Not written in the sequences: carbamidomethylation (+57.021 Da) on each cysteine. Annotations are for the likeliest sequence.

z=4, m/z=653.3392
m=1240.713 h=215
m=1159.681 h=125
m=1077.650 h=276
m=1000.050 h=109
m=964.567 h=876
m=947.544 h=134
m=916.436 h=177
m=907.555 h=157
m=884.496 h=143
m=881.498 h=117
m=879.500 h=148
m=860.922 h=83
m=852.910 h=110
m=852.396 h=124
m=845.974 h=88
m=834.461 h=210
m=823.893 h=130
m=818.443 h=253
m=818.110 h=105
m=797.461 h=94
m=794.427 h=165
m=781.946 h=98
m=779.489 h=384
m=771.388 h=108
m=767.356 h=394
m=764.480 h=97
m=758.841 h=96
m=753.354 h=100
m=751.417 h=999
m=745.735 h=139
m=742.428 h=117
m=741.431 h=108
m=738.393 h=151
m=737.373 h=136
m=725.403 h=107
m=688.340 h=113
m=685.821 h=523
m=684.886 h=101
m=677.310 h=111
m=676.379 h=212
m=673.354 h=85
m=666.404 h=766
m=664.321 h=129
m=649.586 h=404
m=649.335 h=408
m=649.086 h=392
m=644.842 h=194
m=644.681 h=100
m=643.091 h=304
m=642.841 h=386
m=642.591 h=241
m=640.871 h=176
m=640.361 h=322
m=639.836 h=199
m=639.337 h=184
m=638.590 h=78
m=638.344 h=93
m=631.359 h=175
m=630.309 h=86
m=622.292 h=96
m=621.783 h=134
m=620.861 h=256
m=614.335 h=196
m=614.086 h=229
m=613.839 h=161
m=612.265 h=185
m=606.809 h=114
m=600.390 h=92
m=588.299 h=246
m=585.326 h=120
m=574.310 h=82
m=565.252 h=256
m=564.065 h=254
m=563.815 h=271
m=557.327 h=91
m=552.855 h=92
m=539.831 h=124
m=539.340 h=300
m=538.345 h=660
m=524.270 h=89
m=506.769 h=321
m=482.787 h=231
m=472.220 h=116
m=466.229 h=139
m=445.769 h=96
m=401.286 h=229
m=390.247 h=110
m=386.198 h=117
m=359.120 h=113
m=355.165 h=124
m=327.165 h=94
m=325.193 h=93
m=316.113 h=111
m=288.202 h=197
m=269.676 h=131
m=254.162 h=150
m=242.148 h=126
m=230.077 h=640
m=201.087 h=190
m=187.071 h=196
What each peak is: y19+++ at 751.417, y8 at 964.567, y5 at 666.404, y4 at 538.345, b2 at 230.077, b12++ at 685.821, prec-NH3++++ isotope at 649.335, prec-NH3++++ 2nd isotope at 649.586, b13++ at 767.356, prec-NH3++++ at 649.086, y6 at 779.489, y9 at 1077.650, y19++++ at 563.815, y10++ at 620.861, b10++ at 565.252, y19++++ isotope at 564.065, y21+++ isotope at 818.443, y8++ at 482.787, y3 at 401.286, y10 at 1240.713, y11-NH3++ at 676.379, y14++ at 834.461, y2 at 288.202, internal GE at 187.071, internal AE at 201.087, b16++ at 916.436, y20+++ at 794.427, y7 at 907.555, internal PR at 254.162, y8-NH3 at 947.544, y4++ at 269.676, b14++ at 823.893, internal LQ at 242.148, b6++ at 355.165, internal PRPPH at 585.326, b8++ at 472.220, b3 at 359.120, b12-NH3++ at 677.310, y6++ at 390.247, y17++ at 1000.050, y12++ at 741.431, y21+++ at 818.110, y11++ at 684.886, b13-NH3++ at 758.841, y5-NH3++ at 325.193
Potential peptides:
* [Carbamyl]-DAEPRPPHGELQYLGQIQHILR, probability 99%
Calculated mass: 2609.3463 Da
Error: -7.1 ppm
Protein match: Thymidylate synthase (TYMS, P04818)
Protein positions: 21-42
Protein's organism: Homo sapiens
Observed mass: 2609.328 Da
Stretches of unproven order: P4-R5, P7-H8, G9-E10, L21-R22

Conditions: Source species: Homo sapiens. The sample: strain: BT-474; material: cultured breast cancer cells; extract: full proteome, hydrophilic strong anion exchange fractionation; fraction: 10. Protease used: trypsin. Fragmentation mode: HCD.